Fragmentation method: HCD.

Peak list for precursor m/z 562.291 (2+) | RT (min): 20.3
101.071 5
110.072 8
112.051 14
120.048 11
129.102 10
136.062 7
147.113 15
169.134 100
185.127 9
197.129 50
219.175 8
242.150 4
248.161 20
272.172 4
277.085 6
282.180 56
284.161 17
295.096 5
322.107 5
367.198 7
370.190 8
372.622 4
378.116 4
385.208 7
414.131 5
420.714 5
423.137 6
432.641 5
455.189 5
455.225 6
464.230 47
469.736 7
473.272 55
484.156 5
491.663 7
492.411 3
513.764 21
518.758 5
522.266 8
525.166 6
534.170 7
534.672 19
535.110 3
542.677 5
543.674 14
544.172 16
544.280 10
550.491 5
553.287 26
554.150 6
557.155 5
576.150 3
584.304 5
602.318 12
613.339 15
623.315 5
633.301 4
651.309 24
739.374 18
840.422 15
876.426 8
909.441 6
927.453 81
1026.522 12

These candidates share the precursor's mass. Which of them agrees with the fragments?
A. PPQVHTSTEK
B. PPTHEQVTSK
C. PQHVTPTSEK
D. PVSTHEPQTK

Option: D; peptide: PVSTHEPQTK.

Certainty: near certain
Marked peaks:
147.113  y1
248.161  y2
473.272  y4
602.318  y5
739.374  y6
370.190  y6^2
840.422  y7
420.714  y7^2
927.453  y8
464.230  y8^2
1026.522  y9
513.764  y9^2
197.129  b2
284.161  b3
385.208  b4
522.266  b5
651.309  b6
876.426  b8
129.102  y1-18
584.304  y5-18
909.441  y8-18
455.225  y8-18^2
367.198  b4-18
633.301  b6-18
169.134  a2
623.315  a6
553.287  parent-18^2
455.189  int. STHE
101.071  imm Q
110.072  imm H